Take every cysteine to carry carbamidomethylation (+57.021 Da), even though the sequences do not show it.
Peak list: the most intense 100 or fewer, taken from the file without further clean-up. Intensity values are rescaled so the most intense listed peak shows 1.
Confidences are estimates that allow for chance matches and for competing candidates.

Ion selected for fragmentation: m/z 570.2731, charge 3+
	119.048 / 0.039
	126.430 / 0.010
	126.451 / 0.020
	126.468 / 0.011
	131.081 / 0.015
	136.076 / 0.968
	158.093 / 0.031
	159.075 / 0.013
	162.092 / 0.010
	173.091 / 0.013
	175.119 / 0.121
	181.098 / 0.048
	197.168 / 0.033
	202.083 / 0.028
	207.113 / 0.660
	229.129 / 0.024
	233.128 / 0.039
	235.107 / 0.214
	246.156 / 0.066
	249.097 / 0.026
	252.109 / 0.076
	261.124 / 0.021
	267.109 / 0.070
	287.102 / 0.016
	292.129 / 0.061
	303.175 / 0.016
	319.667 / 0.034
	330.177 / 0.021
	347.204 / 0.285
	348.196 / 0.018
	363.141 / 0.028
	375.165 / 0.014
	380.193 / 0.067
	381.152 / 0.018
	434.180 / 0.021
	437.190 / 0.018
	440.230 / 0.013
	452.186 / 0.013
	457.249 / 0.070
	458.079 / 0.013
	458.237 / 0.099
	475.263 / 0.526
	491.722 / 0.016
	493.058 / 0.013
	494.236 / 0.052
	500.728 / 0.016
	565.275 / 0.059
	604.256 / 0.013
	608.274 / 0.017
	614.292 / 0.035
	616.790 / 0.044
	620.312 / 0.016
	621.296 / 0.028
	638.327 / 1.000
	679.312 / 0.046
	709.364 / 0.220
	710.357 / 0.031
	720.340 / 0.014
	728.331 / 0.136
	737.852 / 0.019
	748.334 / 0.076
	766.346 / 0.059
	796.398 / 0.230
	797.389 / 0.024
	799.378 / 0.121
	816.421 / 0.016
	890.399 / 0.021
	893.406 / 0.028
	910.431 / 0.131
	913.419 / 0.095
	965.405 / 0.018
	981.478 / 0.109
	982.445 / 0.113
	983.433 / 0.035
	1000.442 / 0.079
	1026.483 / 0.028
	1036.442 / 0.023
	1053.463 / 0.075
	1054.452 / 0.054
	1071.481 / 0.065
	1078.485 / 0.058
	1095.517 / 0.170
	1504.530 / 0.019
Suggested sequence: AYLEHNANSAYQTAR
Assignment confidence: 99%
Also possible: n/a
Modifications: none
Molecular formula: C73H109N23O25
Theoretical neutral mass: 1707.7965 Da
Mass error: +0.6 ppm
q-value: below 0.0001
Observed mass: 1707.797 Da
Residues the ladder does not order: A1-Y2
Peak labels: y5 at 638.327, Y immonium at 136.076, a2 at 207.113, y4 at 475.263, y3 at 347.204, y7 at 796.398, y6 at 709.364, b2 at 235.107, y10 at 1095.517, b6 at 728.331, y8 at 910.431, y1 at 175.119, b7 at 799.378, b9-H2O at 982.445, y9 at 981.478, y4-NH3 at 458.237, b8 at 913.419, b9 at 1000.442, int HN at 252.109, b10-H2O at 1053.463, int EH at 267.109, y4-H2O at 457.249, int LEH at 380.193, y2 at 246.156, b10 at 1071.481, int YQ at 292.129, y10-NH3 at 1078.485, b10-NH3 at 1054.452, int LEHN at 494.236, y11 2+ at 616.790, b5 at 614.292, b9-NH3 at 983.433, y5 2+ at 319.667, y1-NH3 at 158.093, y5-NH3 at 621.296, int NS at 202.083, int EHN-H2O at 363.141, y8-NH3 at 893.406, int EH-H2O at 249.097, y2-NH3 at 229.129, b3-H2O at 330.177, y13 2+ at 737.852, int EHN at 381.152, int HNAN at 437.190, b3 at 348.196, y11-NH3 2+ at 608.274, b9 2+ at 500.728, b9-H2O 2+ at 491.722, y5-H2O at 620.312, int SA-CO at 131.081, int SA at 159.075, int TA at 173.091, int EHNA at 452.186

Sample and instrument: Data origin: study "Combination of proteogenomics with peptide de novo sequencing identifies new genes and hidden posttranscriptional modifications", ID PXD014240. The biological material was derived from Sordaria macrospora. Sample details: strain: R19027 (wild type); genotype: wild type; genome: PRJNA391581; material: mycelium; time: 7 days; medium: BMM liquid medium; method: trypsin digestion, pH 8. The enzyme used for digestion was trypsin.